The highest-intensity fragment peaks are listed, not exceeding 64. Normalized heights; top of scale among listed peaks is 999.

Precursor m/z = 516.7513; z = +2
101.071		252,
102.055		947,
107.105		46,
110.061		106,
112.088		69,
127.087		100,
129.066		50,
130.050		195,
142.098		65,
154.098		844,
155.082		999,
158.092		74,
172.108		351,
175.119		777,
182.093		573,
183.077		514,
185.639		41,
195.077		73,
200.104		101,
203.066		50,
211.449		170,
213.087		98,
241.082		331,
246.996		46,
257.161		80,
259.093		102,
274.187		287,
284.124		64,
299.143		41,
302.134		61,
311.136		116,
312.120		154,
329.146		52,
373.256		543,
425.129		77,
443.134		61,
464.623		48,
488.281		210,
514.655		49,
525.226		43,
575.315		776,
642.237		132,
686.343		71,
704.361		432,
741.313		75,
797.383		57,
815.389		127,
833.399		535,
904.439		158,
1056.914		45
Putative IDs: {"QAEESDVVR": "99%"}
Mods: none | Formula: C41H69N13O18 | Protein: Transcription termination/antitermination protein NusA (nusA, Q0K9B8) | Organism: Cupriavidus necator | Order not fixed by the main ion series: none
Ions assigned:
175.119: y1
274.187: y2
373.256: y3
488.281: y4
575.315: y5
704.361: y6
833.399: y7
904.439: y8
200.104: b2
329.146: b3
158.092: y1-NH3
257.161: y2-NH3
686.343: y6-H2O
815.389: y7-H2O
182.093: b2-H2O
183.077: b2-NH3
311.136: b3-H2O
312.120: b3-NH3
642.237: b6-H2O
101.071: a1
172.108: a2
203.066: internal SD
241.082: internal EE-H2O
259.093: internal EE
284.124: internal SDV-H2O
302.134: internal SDV
102.055: immonium E
112.088: immonium R-NH3

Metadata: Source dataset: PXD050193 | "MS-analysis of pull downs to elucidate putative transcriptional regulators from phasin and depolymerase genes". Organism: Cupriavidus necator H16. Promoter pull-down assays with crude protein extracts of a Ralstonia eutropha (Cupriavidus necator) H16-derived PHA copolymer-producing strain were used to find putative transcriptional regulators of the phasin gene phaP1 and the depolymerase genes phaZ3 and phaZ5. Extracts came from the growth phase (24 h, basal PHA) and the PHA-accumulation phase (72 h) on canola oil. Sample conditions: strain: Re2058/pCB113 (derived from H16); material: promoter pull-down eluate from crude protein extract; medium: mineral salts medium with canola oil and urea; treatment: promoter DNA pull-down. The proteins were cleaved with trypsin. Mass spectrometer: Q Exactive HF. Multiply charged fragments may be listed at their singly charged m/z, since the data were charge-deconvoluted.